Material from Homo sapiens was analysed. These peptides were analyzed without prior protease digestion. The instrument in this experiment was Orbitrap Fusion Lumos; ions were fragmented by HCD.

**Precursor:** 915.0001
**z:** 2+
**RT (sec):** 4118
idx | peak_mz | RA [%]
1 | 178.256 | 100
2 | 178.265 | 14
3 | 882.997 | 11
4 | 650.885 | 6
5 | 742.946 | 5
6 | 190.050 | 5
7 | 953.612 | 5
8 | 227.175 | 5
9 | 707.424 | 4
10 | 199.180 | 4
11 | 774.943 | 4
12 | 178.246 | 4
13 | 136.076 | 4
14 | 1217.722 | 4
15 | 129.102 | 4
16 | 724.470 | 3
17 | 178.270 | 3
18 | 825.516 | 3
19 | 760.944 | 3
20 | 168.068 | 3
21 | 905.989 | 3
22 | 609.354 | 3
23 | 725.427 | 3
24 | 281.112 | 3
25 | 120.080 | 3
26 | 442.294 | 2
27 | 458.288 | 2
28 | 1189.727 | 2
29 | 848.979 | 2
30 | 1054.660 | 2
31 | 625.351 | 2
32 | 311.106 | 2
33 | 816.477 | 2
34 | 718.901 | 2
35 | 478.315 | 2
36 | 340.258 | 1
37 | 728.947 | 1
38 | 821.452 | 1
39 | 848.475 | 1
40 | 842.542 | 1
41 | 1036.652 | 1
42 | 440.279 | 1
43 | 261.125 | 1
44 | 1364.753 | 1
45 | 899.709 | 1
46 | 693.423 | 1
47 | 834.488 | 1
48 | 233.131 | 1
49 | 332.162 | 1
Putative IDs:
#1 LLILRDTKTYM[Oxidation]LAFD (confidence 99%)
Formula: C84H137N19O24S; Calculated monoisotopic mass: 1827.9805 Da; Precursor mass error: +2.8 ppm; Explained intensity: 26%; Cleavages seen: 10 of 14; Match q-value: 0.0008; Protein's organism: Homo sapiens
Matched peaks:
882.997,prec-64^2
953.612,b8
227.175,b2
199.180,a2
774.943,b13^2
136.076,imm(Y)
1217.722,b10
724.470,b6
825.516,b7
905.989,prec-18^2
281.112,y2
120.080,imm(F)
1189.727,a10
848.979,b14^2+i
1054.660,b9
340.258,b3
848.475,b14^2
1036.652,b9-18
1364.753,b11
332.162,internal M[Oxidation]LA